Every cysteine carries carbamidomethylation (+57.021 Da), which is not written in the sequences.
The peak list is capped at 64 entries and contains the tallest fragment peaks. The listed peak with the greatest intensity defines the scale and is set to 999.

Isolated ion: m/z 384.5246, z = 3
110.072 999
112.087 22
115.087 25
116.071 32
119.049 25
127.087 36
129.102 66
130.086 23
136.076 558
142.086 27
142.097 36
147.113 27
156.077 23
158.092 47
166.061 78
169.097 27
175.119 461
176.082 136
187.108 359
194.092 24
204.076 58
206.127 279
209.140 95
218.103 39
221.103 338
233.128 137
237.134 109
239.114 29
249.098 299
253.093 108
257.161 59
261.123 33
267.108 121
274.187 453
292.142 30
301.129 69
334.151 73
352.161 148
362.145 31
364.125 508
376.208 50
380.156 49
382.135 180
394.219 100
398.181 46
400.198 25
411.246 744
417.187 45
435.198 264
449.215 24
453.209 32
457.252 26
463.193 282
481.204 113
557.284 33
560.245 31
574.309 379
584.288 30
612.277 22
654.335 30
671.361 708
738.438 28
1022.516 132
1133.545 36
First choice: EHDVPYHVR [secure]
PTMs: none
Elemental formula: C51H74N16O15
Error: +0.0 ppm
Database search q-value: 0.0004
Precursor neutral mass: 1150.552 Da
Residues the ladder does not order: none
Marked peaks:
- 175.12: y1
- 274.19: y2
- 411.25: y3
- 206.13: y3++
- 574.31: y4
- 671.36: y5
- 1022.52: y8
- 267.11: b2
- 382.14: b3
- 481.20: b4
- 158.09: y1-NH3
- 257.16: y2-NH3
- 394.22: y3-NH3
- 557.28: y4-NH3
- 654.34: y5-NH3
- 249.10: b2-H2O
- 364.13: b3-H2O
- 463.19: b4-H2O
- 560.25: b5-H2O
- 239.11: a2
- 453.21: a4
- 209.14: int(HV-CO)
- 233.13: int(PY-CO)
- 237.13: int(HV)
- 253.09: int(HD)
- 261.12: int(PY)
- 301.13: int(YH)
- 352.16: int(HDV)
- 398.18: int(PYH)
- 400.20: int(YHV)
- 449.22: int(HDVP)
- 110.07: imm H
- 112.09: imm R-NH3
- 136.08: imm Y

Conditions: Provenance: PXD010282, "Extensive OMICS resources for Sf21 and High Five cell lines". The study covers Spodoptera frugiperda and Trichoplusia ni. Recorded for this sample: strain: Sf21; material: cells; extract: tryptic peptides, high pH reversed-phase prefractionated; method: MaxQuant Andromeda peak list, HCD FTMS. Enzyme used for proteolysis: trypsin. Processing: isotope clusters collapsed and converted to charge 1; other peaks left as measured.